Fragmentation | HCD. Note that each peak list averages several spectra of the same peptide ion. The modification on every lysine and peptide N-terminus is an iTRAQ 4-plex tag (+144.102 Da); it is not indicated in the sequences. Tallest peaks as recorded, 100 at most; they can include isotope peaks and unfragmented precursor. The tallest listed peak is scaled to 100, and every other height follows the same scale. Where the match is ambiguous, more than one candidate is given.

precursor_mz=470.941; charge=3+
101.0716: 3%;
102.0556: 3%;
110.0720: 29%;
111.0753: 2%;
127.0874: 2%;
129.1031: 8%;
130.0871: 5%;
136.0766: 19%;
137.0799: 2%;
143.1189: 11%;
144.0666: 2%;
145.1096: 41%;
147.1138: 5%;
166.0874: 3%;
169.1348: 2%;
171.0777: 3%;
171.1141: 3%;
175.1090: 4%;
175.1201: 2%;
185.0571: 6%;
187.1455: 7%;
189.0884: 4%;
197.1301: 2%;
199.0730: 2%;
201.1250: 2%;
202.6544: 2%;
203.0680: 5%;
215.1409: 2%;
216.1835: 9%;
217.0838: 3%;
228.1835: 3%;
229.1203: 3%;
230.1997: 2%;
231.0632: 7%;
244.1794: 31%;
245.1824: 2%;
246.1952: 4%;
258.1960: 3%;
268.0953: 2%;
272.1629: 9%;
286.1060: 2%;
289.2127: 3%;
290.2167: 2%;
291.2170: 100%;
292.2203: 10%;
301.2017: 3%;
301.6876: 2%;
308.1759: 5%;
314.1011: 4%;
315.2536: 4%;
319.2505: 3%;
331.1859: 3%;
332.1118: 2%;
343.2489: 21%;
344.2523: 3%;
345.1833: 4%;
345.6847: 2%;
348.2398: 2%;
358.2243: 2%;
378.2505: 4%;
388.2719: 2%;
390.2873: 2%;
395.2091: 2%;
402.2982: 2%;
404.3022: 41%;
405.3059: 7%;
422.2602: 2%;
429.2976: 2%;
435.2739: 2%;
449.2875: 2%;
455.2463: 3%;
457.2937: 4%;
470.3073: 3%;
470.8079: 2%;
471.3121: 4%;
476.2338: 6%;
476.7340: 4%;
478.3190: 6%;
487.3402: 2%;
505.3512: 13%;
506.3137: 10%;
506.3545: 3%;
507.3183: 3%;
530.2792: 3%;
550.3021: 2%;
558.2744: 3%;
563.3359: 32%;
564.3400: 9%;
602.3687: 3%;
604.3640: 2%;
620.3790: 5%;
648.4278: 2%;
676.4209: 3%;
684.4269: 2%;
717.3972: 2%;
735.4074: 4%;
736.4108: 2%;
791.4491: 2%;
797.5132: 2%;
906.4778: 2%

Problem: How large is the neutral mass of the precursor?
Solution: With 1.00728 as the proton mass, (m/z − 1.00728) × 3 = 1409.801 Da.

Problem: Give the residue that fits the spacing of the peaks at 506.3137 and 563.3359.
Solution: The gap is 57.0222, which matches glycine (G), residue mass 57.0215.

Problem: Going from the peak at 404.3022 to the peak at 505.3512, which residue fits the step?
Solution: Subtraction gives 101.0490, which matches the residue mass of threonine (T) (101.0477).

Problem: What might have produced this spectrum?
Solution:
1. VVYGIDDTLK, secure

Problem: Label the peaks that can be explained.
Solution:
Imm-Y	136.08
Imm-Y 13C	137.08
int(GI-CO)	143.12
tag ion	145.11
int(GI)	171.11
int(TL-CO)	187.15
int(DT-CO)	189.09
int(TL-H2O)	197.13
int(DT-H2O)	199.07
int(ID-CO)	201.13
y2^2	202.65
int(DD-CO)	203.07
int(TL)	215.14
a1	216.18
int(DT)	217.08
int(ID)	229.12
int(DD)	231.06
b1	244.18
b1 13C	245.18
y1	291.22
y1 13C	292.22
y4-H2O^2	301.69
int(DDT-H2O)	314.10
a2	315.25
int(DDT)	332.11
b2	343.25
b2 13C	344.25
y2	404.30
y2 13C	405.31
a3	478.32
y3-H2O	487.34
y3	505.35
b3	506.31
y3 13C	506.35
b3 13C	507.32
b4	563.34
b4 13C	564.34
y4-H2O	602.37
y4	620.38
a5	648.43
b5	676.42
y5-H2O	717.40
y5	735.41
y5 13C	736.41
b6	791.45
b7	906.48

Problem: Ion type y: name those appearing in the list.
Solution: y1, y2, y3, y4 and y5.

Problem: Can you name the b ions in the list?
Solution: b1, b2, b3, b4, b5, b6 and b7.

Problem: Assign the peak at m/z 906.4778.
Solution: The ion at m/z 906.4778 is b7, corresponding to the first 7 residues (VVYGIDD), charge 1+.